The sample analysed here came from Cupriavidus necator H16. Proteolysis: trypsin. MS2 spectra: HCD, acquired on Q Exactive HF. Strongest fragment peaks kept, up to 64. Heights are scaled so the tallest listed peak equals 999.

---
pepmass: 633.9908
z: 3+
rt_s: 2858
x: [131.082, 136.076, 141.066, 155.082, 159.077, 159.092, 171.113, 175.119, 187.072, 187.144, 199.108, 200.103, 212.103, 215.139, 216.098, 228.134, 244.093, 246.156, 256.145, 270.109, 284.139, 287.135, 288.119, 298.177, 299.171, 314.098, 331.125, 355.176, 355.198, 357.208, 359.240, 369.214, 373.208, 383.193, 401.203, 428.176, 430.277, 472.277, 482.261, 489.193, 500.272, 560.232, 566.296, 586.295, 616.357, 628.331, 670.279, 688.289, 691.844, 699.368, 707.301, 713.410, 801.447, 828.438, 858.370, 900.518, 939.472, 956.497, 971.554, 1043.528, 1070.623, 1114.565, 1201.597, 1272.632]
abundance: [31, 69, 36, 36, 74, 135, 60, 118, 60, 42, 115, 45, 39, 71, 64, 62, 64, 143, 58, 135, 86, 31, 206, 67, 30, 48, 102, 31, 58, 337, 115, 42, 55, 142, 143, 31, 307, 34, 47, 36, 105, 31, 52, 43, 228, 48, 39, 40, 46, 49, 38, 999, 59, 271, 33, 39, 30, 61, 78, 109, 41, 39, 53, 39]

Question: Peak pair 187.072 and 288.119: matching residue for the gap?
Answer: Gap of 101.047 observed, consistent with residue mass 101.048 for threonine (T).

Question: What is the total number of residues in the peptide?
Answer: Length: 18 residues.

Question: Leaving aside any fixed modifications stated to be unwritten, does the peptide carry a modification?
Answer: None.

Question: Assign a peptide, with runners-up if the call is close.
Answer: ADTLVQASASQDPWAIAR
Confidence: 0.99

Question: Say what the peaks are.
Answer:
mz,ion
175.119,y1
246.156,y2
359.240,y3
430.277,y4
616.357,y5
713.410,y6
357.208,y6(2+)
828.438,y7
956.497,y8
1043.528,y9
1114.565,y10
1201.597,y11
1272.632,y12
187.072,b2
288.119,b3
401.203,b4
500.272,b5
628.331,b6
699.368,b7
939.472,y8-17
691.844,y13-18(2+)
270.109,b3-18
383.193,b4-18
482.261,b5-18
159.077,a2
373.208,a4
472.277,a5
187.144,internal TL-28
200.103,internal QA
215.139,internal TL
216.098,internal SQ
228.134,internal VQ
244.093,internal QD
256.145,internal PW-28
284.139,internal PW
287.135,internal QAS
299.171,internal VQA
331.125,internal SQD
355.176,internal PWA
428.176,internal SQDP
159.092,imm. W

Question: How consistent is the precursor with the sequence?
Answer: Taking 633.9902 as the calculated m/z, the error equals +1.0 ppm.